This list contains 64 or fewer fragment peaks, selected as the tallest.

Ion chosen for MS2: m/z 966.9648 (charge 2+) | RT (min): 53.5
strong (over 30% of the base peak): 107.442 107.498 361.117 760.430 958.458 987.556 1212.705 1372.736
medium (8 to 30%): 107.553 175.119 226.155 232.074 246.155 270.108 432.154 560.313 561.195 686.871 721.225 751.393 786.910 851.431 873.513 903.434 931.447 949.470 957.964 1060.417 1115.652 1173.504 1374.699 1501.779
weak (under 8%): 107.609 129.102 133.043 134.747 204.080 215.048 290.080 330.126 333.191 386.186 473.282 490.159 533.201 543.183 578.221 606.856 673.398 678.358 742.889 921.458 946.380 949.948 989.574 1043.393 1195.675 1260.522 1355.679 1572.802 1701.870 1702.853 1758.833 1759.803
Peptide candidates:
  AC(+57.02)EAEC(+57.02)PKNISISNIAR: almost certain, 99%
Modifications: carbamidomethylation on C2 and carbamidomethylation on C6
Chemical formula: C78H133N25O28S2
Precursor mass error: -2.2 ppm
Matched intensity: 77%
Bond coverage: 15 of 16
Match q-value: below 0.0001
Neutral mass: 1931.915 Da
Order not fixed by the main ion series: N14-I15
Peak assignments: [(1212.705, "y(11)"), (958.458, "prec-NH3++"), (760.430, "y(7)"), (361.117, "b(3)"), (987.556, "y(9)"), (1372.736, "y(12)"), (686.871, "y(12)++"), (786.910, "y(14)++"), (232.074, "b(2)"), (873.513, "y(8)"), (561.195, "b(5)"), (175.119, "y(1)"), (432.154, "b(4)"), (560.313, "y(5)"), (721.225, "b(6)"), (851.431, "y(15)++"), (957.964, "prec-H2O++"), (1173.504, "b(10)"), (1501.779, "y(13)"), (1060.417, "b(9)"), (751.393, "y(13)++"), (226.155, "int PK"), (246.155, "y(2)"), (1115.652, "y(10)"), (931.447, "y(16)++"), (673.398, "y(6)"), (606.856, "y(11)++"), (1572.802, "y(14)"), (490.159, "int C(+57.02)EAE"), (290.080, "int C(+57.02)E"), (386.186, "int C(+57.02)PK"), (1195.675, "y(11)-NH3"), (543.183, "b(5)-H2O"), (533.201, "a(5)"), (473.282, "y(4)"), (330.126, "int EAE"), (204.080, "a(2)"), (1701.870, "y(15)"), (946.380, "b(8)"), (678.358, "y(12)-NH3++"), (133.043, "imm(C(cam))"), (1260.522, "b(11)"), (1043.393, "b(9)-NH3")]

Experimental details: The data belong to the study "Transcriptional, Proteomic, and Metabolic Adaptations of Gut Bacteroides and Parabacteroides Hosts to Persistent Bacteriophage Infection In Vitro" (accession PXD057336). The peptides come from proteins digested with trypsin. Instrument: Orbitrap Exploris 480; fragmentation: HCD.